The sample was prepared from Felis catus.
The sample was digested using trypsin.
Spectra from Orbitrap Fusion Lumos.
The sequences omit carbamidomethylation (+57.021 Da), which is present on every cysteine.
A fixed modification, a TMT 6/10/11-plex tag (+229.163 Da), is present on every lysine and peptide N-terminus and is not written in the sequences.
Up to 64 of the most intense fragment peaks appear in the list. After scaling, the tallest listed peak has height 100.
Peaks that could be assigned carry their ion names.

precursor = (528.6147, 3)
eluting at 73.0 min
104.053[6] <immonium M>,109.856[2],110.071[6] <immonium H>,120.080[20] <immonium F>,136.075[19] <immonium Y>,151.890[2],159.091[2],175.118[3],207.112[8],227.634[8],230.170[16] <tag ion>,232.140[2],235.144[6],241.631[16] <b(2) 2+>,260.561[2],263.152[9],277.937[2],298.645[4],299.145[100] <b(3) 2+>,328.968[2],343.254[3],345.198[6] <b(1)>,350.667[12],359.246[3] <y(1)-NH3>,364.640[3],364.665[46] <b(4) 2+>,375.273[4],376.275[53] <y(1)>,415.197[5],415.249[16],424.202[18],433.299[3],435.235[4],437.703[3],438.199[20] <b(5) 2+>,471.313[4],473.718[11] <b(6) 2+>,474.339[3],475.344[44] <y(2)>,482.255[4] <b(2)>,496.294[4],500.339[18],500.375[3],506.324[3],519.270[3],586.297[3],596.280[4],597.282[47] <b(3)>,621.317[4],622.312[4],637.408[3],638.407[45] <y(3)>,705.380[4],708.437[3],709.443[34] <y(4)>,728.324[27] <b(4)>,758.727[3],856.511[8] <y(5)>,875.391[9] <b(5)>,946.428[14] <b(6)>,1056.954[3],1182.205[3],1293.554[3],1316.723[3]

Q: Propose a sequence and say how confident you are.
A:
  DHDMFAYVK (confidence 0.99)